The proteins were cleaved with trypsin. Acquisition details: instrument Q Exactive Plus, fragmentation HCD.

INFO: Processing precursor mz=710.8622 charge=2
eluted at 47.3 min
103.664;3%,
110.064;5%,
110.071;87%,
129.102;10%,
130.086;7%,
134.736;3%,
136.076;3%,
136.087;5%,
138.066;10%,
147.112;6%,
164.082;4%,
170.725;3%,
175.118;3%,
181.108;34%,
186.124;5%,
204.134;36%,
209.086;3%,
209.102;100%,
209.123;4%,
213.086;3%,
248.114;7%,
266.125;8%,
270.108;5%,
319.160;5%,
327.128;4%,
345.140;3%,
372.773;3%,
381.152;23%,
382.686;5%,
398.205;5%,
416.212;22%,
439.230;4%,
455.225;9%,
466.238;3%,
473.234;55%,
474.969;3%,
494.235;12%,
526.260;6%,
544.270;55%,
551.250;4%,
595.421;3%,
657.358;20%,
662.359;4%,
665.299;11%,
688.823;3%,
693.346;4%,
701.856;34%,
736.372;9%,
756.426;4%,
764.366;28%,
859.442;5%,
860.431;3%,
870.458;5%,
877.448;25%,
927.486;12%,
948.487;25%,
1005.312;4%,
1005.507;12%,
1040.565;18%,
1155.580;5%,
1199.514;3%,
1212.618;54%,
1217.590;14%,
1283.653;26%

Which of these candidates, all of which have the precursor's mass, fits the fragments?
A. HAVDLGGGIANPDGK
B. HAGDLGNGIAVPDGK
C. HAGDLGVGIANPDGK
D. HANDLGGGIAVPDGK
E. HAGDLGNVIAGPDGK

Select E (HAGDLGNVIAGPDGK). b and y ions that find a matching peak: 9 for A, 19 for B, 17 for C, 13 for D and 26 for E.

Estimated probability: 0.99
What each peak is:
- y1 +K, 147.112
- y2 +G, 204.134
- y3 +D, 319.160
- y4 +P, 416.212
- y5 +G, 473.234
- y6 +A, 544.270
- y7 +I, 657.358
- y8 +V, 756.426
- y9 +N, 870.458
- y10 +G, 927.486
- y11 +L, 1040.565
- y13 +GD, 1212.618
- y14 +A, 1283.653
- b2 +HA, 209.102
- b3 +G, 266.125
- b4 +D, 381.152
- b5 +L, 494.235
- b6 +G, 551.250
- b7 +N, 665.299
- b8 +V, 764.366
- b8++, 382.686
- b9 +I, 877.448
- b9++, 439.230
- b10 +A, 948.487
- b11 +G, 1005.507
- b13 +PD, 1217.590
- y1-H2O, 129.102
- y1-NH3, 130.086
- y2-H2O, 186.124
- y4-H2O, 398.205
- y5-H2O, 455.225
- y6-H2O, 526.260
- b3-H2O, 248.114
- b9-H2O, 859.442
- b9-NH3, 860.431
- b10-NH3++, 466.238
- a2, 181.108
- a8, 736.372
- p-H2O++, 701.856
- internal-PD, 213.086
- internal-GPD, 270.108
- internal-GPDG, 327.128
- imm H, 110.071